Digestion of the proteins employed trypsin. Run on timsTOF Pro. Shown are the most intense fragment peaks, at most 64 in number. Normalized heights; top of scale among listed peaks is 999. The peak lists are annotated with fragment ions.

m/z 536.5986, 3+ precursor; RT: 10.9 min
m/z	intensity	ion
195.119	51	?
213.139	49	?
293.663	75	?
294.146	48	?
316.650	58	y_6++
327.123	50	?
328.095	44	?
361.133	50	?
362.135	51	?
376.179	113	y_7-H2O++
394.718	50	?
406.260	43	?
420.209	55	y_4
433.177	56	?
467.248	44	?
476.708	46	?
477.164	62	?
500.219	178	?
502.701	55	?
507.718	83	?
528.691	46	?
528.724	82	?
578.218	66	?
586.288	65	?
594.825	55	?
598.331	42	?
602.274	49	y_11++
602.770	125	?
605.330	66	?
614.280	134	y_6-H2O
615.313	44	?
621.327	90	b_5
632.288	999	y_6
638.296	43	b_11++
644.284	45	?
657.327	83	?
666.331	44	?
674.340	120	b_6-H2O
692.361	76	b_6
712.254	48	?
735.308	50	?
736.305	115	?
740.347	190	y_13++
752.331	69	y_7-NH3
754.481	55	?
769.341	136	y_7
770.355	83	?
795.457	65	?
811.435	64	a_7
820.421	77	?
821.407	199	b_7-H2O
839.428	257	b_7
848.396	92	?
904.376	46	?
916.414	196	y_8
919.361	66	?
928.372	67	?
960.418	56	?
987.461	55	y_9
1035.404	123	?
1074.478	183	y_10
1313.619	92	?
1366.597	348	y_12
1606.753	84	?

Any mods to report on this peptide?
Nope.

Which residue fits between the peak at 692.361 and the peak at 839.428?
The match is phenylalanine (F): gap 147.067, residue mass 147.068.

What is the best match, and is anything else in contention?
KLYESAFHPDSGEK - confident, 99%